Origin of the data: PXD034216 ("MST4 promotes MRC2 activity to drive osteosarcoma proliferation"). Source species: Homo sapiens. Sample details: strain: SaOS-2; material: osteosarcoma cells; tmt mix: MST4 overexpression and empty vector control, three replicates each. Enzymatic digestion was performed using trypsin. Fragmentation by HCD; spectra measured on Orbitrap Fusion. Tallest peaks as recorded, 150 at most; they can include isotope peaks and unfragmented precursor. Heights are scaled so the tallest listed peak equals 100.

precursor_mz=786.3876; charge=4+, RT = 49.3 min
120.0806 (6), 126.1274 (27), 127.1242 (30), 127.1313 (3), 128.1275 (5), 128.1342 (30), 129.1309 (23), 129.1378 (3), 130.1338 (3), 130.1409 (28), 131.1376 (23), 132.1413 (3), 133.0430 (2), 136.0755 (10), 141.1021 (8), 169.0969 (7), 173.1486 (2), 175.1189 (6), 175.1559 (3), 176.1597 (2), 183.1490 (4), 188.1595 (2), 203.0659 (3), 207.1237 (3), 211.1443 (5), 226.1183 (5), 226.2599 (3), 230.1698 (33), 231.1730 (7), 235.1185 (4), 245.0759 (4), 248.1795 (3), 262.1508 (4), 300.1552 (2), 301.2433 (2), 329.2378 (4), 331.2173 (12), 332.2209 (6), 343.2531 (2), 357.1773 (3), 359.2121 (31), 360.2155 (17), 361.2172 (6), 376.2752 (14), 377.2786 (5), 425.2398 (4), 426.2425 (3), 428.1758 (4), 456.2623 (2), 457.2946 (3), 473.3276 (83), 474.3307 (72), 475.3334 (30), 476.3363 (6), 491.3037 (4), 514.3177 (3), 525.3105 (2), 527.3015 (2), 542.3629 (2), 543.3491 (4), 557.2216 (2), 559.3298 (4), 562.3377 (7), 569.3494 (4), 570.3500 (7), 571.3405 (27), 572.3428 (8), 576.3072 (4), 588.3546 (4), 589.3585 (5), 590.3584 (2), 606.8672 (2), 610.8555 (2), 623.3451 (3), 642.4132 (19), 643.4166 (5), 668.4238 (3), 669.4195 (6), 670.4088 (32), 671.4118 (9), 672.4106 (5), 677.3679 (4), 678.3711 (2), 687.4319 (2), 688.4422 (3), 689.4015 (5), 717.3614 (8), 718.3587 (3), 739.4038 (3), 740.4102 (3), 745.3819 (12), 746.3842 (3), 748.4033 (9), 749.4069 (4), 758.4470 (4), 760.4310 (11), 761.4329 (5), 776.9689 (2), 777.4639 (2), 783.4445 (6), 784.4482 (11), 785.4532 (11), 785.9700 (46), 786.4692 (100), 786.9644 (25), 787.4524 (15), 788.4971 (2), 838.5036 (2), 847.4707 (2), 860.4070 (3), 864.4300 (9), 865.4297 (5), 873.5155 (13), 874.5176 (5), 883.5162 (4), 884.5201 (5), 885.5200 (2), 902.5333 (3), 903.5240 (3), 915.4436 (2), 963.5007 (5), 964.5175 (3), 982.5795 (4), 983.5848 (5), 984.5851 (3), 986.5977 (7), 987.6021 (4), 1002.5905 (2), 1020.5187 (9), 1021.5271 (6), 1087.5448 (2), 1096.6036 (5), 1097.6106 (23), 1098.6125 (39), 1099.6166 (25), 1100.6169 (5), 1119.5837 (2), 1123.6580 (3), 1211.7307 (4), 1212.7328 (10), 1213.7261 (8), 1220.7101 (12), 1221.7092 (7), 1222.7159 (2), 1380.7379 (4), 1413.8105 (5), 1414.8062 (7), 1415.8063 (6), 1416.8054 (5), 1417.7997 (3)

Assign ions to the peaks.
175.1189 y1, 576.3072 y5, 760.4310 y7, 873.5155 y8, 986.5977 y9, 1123.6580 y10, 562.3377 y10²⁺, 1220.7101 y11, 610.8555 y11²⁺, 1380.7379 y12, 329.2378 b1, 457.2946 b2, 514.3177 b3, 571.3405 b4, 670.4088 b5, 838.5036 b7, 301.2433 a1, 543.3491 a4, 642.4132 a5, 226.1183 int. PAG, 428.1758 int. PAGSD, 557.2216 int. PAGSDE, 133.0430 imm(C(cam)), 136.0755 imm(Y), 230.1698 intact tag, 126.1274 reporter ion, 127.1242 reporter ion, 127.1313 reporter ion, 128.1275 reporter ion, 128.1342 reporter ion, 129.1309 reporter ion, 129.1378 reporter ion, 130.1338 reporter ion, 130.1409 reporter ion, 131.1376 reporter ion, 132.1413 reporter ion iso1, 231.1730 intact tag iso1, 572.3428 b4 iso1, 643.4166 a5 iso1, 671.4118 b5 iso1, 672.4106 b5 iso2, 761.4329 y7 iso1, 874.5176 y8 iso1, 987.6021 y9 iso1, 1221.7092 y11 iso1, 1222.7159 y11 iso2

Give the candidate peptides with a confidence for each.
(tmt)-VQGGVPAGSDEYEDEC(cam)PHLIALSSLNR (prob. 99%)